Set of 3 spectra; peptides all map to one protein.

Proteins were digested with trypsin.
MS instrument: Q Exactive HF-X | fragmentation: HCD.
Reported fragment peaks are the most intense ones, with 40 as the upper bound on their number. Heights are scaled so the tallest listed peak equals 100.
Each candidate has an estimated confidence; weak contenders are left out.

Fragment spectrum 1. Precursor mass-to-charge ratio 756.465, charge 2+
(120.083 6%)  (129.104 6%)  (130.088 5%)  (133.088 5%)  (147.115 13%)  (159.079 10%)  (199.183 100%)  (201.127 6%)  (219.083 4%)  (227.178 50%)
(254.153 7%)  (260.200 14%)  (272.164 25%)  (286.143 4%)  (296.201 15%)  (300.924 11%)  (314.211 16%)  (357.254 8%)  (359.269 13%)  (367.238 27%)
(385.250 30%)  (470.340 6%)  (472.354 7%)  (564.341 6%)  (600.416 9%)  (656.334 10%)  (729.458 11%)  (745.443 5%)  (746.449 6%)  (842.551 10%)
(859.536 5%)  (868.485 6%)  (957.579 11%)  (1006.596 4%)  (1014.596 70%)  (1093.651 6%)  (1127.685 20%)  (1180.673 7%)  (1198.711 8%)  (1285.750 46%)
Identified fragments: 147.12 -> y1 +K | 260.20 -> y2 +I | 359.27 -> y3 +V | 472.35 -> y4 +I | 600.42 -> y5 +Q | 729.46 -> y6 +E | 842.55 -> y7 +L | 957.58 -> y8 +D | 1014.60 -> y9 +G | 1127.69 -> y10 +L | 564.34 -> y10²⁺ | 1198.71 -> y11 +A | 1285.75 -> y12 +S | 227.18 -> b2 +LI | 314.21 -> b3 +S | 385.25 -> b4 +A | 129.10 -> y1-H2O | 130.09 -> y1-NH3 | 296.20 -> b3-H2O | 367.24 -> b4-H2O | 199.18 -> a2 | 357.25 -> a4 | 159.08 -> int. SA | 201.13 -> int. IS | 254.15 -> int. ISA-H2O | 272.16 -> int. ISA | 286.14 -> int. LGD
Possible peptides:
* LISALGDLEQIVIK, near certain

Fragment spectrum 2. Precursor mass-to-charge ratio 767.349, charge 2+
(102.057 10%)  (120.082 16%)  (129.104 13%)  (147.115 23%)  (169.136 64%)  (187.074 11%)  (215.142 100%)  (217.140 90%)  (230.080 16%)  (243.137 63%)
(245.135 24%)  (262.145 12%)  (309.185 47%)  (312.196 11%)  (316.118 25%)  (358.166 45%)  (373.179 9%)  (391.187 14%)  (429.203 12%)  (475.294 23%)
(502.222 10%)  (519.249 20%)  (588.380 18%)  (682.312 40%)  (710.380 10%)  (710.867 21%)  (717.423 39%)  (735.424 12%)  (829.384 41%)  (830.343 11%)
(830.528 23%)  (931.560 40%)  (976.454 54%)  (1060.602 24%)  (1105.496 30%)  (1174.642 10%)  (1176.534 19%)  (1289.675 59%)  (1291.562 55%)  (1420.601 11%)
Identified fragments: 147.12 -> y1 +K | 262.15 -> y2 +D | 391.19 -> y3 +E | 519.25 -> y4 +Q | 682.31 -> y5 +Y | 829.38 -> y6 +F | 976.45 -> y7 +F | 1105.50 -> y8 +E | 1176.53 -> y9 +A | 1291.56 -> y10 +D | 1420.60 -> y11 +E | 243.14 -> b2 +LE | 358.17 -> b3 +D | 429.20 -> b4 +A | 129.10 -> y1-H2O | 373.18 -> y3-H2O | 502.22 -> y4-NH3 | 215.14 -> a2 | 187.07 -> int. DA | 316.12 -> int. EDA | 102.06 -> Imm-E | 120.08 -> Imm-F
Possible peptides:
* LEDAEFFYQEDK, near certain

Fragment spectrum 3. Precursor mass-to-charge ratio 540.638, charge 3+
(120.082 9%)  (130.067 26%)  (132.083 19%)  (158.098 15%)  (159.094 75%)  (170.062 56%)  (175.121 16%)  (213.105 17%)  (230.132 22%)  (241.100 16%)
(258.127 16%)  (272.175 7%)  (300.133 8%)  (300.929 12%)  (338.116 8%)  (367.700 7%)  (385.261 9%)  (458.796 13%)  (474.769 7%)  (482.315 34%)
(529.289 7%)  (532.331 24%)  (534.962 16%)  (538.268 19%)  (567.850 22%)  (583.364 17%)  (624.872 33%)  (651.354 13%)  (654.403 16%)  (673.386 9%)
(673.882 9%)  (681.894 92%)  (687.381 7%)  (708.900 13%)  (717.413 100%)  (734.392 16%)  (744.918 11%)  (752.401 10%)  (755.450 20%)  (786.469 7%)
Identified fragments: 175.12 -> y1 +R | 385.26 -> y3 +PI | 458.80 -> y7²⁺ | 532.33 -> y8²⁺ +F | 567.85 -> y9²⁺ +A | 624.87 -> y10²⁺ +N | 681.89 -> y11²⁺ +N | 717.41 -> y12²⁺ +A | 258.13 -> b2 +WA | 786.47 -> y6-NH3 | 673.39 -> y11-NH3²⁺ | 708.90 -> y12-NH3²⁺ | 230.13 -> a2 | 534.96 -> parent-NH3³⁺ | 300.13 -> int. ANN | 120.08 -> Imm-F | 159.09 -> Imm-W | 673.88 -> y11-NH3²⁺ 13C
Possible peptides:
* WANNAFLYVRPIR, near certain
Likely co-fragmented peptide: HSVDVLTLTATPIPR, 3+, precursor 540.65. Ions: 272.18 -> y2 | 482.32 -> y4 | 538.27 -> b5 | 583.36 -> y5 | 651.35 -> b6 | 654.40 -> y6 | 752.40 -> b7 | 755.45 -> y7

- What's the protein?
  Glycine--tRNA ligase beta subunit (glyS, A0ABM9UZX7, Leuconostoc gasicomitatum).

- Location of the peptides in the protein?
  WANNAFLYVRPIR (145-157), LEDAEFFYQEDK (325-336), LISALGDLEQIVIK (674-687).

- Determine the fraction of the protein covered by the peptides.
  Of 687 residues, they cover 39 (6%).